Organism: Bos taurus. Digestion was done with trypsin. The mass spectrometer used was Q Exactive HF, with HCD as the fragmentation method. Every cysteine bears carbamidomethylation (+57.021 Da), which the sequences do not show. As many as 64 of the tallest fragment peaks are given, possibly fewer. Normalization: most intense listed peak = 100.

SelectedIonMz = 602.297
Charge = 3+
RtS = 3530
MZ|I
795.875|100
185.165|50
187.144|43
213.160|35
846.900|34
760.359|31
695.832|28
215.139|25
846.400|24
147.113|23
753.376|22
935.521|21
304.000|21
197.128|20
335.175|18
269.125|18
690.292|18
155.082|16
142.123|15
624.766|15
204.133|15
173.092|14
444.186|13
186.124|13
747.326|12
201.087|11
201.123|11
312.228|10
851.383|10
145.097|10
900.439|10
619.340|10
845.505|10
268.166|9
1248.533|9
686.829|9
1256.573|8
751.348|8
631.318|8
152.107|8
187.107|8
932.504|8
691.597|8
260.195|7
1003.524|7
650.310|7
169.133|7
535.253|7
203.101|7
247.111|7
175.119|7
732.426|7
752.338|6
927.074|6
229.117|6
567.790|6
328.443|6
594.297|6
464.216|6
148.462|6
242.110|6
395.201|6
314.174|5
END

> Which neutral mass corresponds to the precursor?
1803.869 Da [(m/z − 1.00728) × 3].

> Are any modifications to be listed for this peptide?
None.

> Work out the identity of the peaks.
145.097 [int(TA-CO)], 147.113 [y1], 155.082 [int(TA-H2O)], 173.092 [int(TA)], 186.124 [y2-H2O], 187.107 [y2-NH3], 187.144 [a2], 197.128 [b2-H2O], 201.087 [int(AE)], 204.133 [y2], 215.139 [b2], 268.166 [b3-H2O], 335.175 [y3], 464.216 [y4], 535.253 [y5], 631.318 [y11²⁺], 686.829 [y12-H2O²⁺], 695.832 [y12²⁺], 751.348 [y13-H2O²⁺], 760.359 [y13²⁺], 795.875 [y14²⁺], 846.400 [y15²⁺], 846.900 [y15²⁺ M+1], 932.504 [y8], 1003.524 [y9]

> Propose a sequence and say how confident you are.
LTAEEEEAQRIAEMGK - confident, 99%

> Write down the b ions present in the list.
b2.